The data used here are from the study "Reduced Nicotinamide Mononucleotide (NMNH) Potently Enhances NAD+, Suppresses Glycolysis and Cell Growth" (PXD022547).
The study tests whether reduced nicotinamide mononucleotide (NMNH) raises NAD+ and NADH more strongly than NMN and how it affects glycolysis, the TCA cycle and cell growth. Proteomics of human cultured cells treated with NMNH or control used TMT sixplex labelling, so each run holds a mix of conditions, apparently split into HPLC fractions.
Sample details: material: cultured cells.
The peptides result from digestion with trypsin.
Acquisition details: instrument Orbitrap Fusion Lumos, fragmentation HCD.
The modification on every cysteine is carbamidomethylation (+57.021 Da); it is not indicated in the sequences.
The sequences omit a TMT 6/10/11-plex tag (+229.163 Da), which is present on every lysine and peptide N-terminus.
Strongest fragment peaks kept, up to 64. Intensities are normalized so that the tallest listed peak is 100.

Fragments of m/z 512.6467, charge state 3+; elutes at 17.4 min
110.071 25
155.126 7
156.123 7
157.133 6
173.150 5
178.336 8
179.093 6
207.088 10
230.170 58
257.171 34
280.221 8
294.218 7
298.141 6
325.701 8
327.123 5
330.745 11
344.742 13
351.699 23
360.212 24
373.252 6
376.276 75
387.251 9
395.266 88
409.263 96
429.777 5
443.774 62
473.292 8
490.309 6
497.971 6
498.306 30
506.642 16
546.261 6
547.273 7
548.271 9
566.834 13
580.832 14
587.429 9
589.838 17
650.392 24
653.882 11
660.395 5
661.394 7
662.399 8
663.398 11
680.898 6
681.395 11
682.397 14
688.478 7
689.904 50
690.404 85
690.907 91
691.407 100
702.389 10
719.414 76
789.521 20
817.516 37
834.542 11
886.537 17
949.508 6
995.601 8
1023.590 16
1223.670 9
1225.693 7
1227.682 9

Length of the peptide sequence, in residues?
The peptide is 7 residues long.

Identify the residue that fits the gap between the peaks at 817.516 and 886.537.
Subtraction gives 69.021, which matches the residue mass of serine (S) with dehydration (69.021).

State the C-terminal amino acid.
Lysine, K.

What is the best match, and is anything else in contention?
KTES[-18.0106]HHK (prob. 0.90)

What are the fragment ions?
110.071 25 imm(H)
155.126 7 unknown
156.123 7 unknown
157.133 6 unknown
173.150 5 unknown
178.336 8 unknown
179.093 6 int S[-18.0106]H-CO
207.088 10 int S[-18.0106]H
230.170 58 tag ion
257.171 34 y2++
280.221 8 unknown
294.218 7 b1++
298.141 6 unknown
325.701 8 y3++
327.123 5 unknown
330.745 11 unknown
344.742 13 b2++
351.699 23 y4-NH3++
360.212 24 y4++
373.252 6 unknown
376.276 75 y1+
387.251 9 unknown
395.266 88 unknown
409.263 96 b3++
429.777 5 unknown
443.774 62 b4++
473.292 8 unknown
490.309 6 unknown
497.971 6 unknown
498.306 30 unknown
506.642 16 precursor-H2O+++
546.261 6 unknown
547.273 7 unknown
548.271 9 unknown
566.834 13 unknown
580.832 14 b6++
587.429 9 b1+
589.838 17 unknown
650.392 24 y3+
653.882 11 unknown
660.395 5 unknown
661.394 7 unknown
662.399 8 unknown
663.398 11 unknown
680.898 6 unknown
681.395 11 unknown
682.397 14 unknown
688.478 7 b2+
689.904 50 unknown
690.404 85 unknown
690.907 91 unknown
691.407 100 unknown
702.389 10 y4-NH3+
719.414 76 y4+
789.521 20 a3+
817.516 37 b3+
834.542 11 unknown
886.537 17 b4+
949.508 6 y6+
995.601 8 a5+
1023.590 16 b5+
1223.670 9 unknown
1225.693 7 unknown
1227.682 9 unknown

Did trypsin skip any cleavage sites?
Uncut after K1; total 1.